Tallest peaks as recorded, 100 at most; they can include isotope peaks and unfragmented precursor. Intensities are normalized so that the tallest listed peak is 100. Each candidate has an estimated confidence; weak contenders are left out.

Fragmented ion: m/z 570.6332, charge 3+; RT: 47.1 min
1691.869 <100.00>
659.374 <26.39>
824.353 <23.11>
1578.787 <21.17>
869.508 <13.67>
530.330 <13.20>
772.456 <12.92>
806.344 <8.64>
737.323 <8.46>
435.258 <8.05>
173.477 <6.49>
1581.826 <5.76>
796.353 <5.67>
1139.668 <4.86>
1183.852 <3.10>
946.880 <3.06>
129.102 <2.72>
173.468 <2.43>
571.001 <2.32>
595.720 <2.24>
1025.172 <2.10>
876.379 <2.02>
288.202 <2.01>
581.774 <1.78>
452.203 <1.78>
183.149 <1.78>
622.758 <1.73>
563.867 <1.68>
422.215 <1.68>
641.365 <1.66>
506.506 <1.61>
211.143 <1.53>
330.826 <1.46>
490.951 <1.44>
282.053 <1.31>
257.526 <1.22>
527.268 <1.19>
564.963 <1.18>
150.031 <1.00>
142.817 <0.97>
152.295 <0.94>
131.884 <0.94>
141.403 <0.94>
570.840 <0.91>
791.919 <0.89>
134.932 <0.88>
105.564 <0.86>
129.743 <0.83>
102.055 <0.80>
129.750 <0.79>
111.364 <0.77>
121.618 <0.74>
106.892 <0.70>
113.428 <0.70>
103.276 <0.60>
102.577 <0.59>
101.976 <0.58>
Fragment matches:
102.055: Imm-E
183.149: internal PL-CO
211.143: internal PL
288.202: y2
422.215: b4-NH3
435.258: y7^2
530.330: y4
581.774: b11-H2O^2
641.365: y5-H2O
659.374: y5
737.323: b7-NH3
772.456: y6
824.353: b8-NH3
869.508: y7
1578.787: b14
1581.826: y14
Assignment: QPGREEGSPLELERL (99%)
Modifications: none | Elemental formula: C72H120N22O26 | Calculated mass: 1708.8744 Da | Precursor error: +2.0 ppm | Explained intensity: 45% | Observed mass: 1708.878 Da | Order not fixed by the main ion series: P2-S8, L12-E13

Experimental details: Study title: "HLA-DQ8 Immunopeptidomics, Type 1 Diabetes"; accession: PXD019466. The sample comes from Homo sapiens. Conditions of this sample: material: B lymphoblastoid cells (EBV-transformed), HLA-DQ8 immunopurified peptides; extract: anti-HLA-DQ immunoaffinity, acid elution. The peptides were measured without protease digestion. MS instrument: Orbitrap Fusion.